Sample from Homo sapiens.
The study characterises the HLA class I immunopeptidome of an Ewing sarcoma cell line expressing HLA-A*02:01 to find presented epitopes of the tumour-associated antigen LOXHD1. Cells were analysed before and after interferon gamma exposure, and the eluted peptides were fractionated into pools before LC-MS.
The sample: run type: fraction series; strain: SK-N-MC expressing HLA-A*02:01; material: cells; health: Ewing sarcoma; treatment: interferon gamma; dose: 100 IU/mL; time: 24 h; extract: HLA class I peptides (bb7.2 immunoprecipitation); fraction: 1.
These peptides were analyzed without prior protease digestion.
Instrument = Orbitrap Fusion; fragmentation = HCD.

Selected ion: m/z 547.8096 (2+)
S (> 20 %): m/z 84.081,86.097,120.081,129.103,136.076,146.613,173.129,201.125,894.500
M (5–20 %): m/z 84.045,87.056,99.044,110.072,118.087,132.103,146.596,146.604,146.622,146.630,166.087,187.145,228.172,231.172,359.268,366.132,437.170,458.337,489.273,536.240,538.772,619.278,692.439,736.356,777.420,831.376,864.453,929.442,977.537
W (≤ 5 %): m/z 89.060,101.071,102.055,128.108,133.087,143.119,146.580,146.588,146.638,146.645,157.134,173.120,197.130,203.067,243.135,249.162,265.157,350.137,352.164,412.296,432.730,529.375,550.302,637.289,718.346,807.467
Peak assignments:
ion	m/z
K-NH3 immonium	84.081
L/I immonium	86.097
y1	118.087
Y immonium	136.076
a2	173.129
b2	201.125
SD internal	203.067
VK internal	228.172
y2	231.172
DYA internal	350.137
y3	359.268
SDY internal	366.132
AVKI internal	412.296
b8++	432.730
SDYA internal	437.170
y4	458.337
b9++	489.273
y5	529.375
b6-H2O	619.278
b6	637.289
y6	692.439
b7-H2O	718.346
b7	736.356
y7	807.467
b8	864.453
y8	894.500
b9	977.537
Putative peptide: SISDYAVKIV
Assignment confidence: 0.99
Calculated monoisotopic mass: 1093.6019 Da
Precursor mass error: +2.5 ppm
Share of listed intensity explained: 60%
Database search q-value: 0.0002
From protein: Protein arginine N-methyltransferase 1 (PRMT1, Q99873)
Species: Homo sapiens
Measured neutral mass: 1093.605 Da